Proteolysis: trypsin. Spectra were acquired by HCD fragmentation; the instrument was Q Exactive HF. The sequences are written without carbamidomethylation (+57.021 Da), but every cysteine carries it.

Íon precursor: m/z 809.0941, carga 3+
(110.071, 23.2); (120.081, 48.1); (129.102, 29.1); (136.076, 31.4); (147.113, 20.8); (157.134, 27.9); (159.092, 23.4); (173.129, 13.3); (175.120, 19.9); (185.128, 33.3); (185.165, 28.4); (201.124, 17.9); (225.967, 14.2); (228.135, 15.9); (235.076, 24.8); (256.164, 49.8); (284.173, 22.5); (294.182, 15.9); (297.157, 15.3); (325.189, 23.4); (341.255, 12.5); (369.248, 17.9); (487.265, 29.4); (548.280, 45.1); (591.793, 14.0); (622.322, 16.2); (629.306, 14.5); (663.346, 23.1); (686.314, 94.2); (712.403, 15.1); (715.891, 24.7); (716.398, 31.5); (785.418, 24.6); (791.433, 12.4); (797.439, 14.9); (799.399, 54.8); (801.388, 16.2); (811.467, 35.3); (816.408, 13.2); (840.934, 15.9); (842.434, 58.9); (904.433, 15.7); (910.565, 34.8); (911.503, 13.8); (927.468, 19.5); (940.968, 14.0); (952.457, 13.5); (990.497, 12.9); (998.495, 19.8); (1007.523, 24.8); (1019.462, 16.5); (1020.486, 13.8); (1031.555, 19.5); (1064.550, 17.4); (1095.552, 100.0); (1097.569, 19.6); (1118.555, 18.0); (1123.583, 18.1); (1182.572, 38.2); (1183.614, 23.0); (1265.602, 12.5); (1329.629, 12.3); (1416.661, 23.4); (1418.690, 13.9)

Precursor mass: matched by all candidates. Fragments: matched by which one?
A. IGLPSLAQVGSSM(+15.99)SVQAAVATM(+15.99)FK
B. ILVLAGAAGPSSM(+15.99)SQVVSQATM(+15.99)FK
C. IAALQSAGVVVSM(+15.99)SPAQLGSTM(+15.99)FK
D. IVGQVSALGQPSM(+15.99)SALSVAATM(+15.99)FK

Choice C (IAALQSAGVVVSM(+15.99)SPAQLGSTM(+15.99)FK).

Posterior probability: 0.90
Explained peaks: 147.11: y1, 294.18: y2, 629.31: y5, 686.31: y6, 799.40: y7, 927.47: y8, 998.50: y9, 1095.55: y10, 548.28: y10^2, 1182.57: y11, 591.79: y11^2, 1329.63: y12, 1416.66: y13, 185.13: b2, 256.16: b3, 369.25: b4, 712.40: b8, 811.47: b9, 129.10: y1-H2O, 622.32: y6-CH4SO, 1031.56: y10-CH4SO, 1020.49: y20-NH3^2, 157.13: a2, 341.26: a4, 228.14: internal-AGV, 235.08: internal-SM(+15.99), 297.16: internal-PAQ, 120.08: imm. F